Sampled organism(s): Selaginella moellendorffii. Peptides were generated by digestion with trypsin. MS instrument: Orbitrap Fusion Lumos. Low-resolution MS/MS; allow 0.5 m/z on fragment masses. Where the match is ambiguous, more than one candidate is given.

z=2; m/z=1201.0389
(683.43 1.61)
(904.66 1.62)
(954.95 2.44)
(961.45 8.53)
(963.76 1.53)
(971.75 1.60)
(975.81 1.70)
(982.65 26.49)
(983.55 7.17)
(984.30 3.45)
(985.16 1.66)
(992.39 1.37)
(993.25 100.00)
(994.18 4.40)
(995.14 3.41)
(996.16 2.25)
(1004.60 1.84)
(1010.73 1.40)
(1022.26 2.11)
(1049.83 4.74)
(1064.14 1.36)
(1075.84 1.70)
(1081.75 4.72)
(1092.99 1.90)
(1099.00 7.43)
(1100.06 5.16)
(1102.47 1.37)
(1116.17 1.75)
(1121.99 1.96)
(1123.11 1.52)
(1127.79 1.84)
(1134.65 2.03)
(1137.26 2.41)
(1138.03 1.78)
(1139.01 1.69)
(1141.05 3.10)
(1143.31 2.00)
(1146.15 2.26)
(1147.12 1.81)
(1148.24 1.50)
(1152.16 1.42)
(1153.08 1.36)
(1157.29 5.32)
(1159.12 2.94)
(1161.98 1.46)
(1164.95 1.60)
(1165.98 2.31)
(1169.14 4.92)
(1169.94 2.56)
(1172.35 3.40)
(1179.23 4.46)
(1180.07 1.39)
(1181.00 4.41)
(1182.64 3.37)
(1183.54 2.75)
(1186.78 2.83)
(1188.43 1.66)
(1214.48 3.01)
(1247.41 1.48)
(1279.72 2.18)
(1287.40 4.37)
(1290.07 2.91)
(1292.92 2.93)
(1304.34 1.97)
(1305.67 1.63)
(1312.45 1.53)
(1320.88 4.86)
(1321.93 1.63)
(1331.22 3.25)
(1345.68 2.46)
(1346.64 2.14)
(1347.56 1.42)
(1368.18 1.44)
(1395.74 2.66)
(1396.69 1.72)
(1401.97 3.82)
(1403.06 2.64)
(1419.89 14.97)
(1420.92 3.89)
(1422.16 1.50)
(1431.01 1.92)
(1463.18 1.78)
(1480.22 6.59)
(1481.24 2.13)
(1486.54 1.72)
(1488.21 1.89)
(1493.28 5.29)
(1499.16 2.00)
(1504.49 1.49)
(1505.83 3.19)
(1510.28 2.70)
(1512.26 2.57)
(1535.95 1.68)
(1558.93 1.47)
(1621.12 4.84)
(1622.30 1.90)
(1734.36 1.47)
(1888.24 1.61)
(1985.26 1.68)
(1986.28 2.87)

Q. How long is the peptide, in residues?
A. The peptide has 21 residues.

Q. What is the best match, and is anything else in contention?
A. SESLPPGIDNM[Oxidation]YVPSDETFMR (99%)

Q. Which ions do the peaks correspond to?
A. 993.25: y17(2+) | 982.65: y8 | 1419.89: b13 | 983.55: y8 iso1 | 1320.88: b12 | 1049.83: y18(2+) | 1081.75: y9 | 1420.92: b13 iso1 | 1401.97: b13-18 | 1505.83: y12 | 1403.06: b13-18 iso1 | 1321.93: b12 iso1